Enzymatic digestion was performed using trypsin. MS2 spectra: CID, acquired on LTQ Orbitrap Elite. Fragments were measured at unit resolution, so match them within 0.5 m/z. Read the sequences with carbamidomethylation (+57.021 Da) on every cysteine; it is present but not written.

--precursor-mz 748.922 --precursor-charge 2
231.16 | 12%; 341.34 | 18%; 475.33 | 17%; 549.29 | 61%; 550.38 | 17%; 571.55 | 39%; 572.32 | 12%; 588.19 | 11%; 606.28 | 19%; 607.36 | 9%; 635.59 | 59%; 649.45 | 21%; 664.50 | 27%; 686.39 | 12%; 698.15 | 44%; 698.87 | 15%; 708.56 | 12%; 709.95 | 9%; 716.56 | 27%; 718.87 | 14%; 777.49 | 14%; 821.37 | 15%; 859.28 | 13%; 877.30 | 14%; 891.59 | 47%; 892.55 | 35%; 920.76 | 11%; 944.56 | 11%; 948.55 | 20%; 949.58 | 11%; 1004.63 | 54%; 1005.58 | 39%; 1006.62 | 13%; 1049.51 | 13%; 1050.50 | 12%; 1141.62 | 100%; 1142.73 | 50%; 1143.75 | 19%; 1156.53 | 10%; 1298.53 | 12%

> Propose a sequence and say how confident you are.
NLKHINIDQFVR (secure)

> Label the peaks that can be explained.
b4-H2O: 475.33
y4: 549.29
y4 isotope: 550.38
y9^2: 571.55
b5: 606.28
b5 isotope: 607.36
y10^2: 635.59
y5: 664.50
y6: 777.49
y7: 891.59
b8: 948.55
b8 isotope: 949.58
y8: 1004.63
y8 isotope: 1005.58
y9: 1141.62
y9 isotope: 1142.73

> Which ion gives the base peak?
You are looking at y9 at m/z 1141.62, which corresponds to the last 9 residues (HINIDQFVR), charge 1+.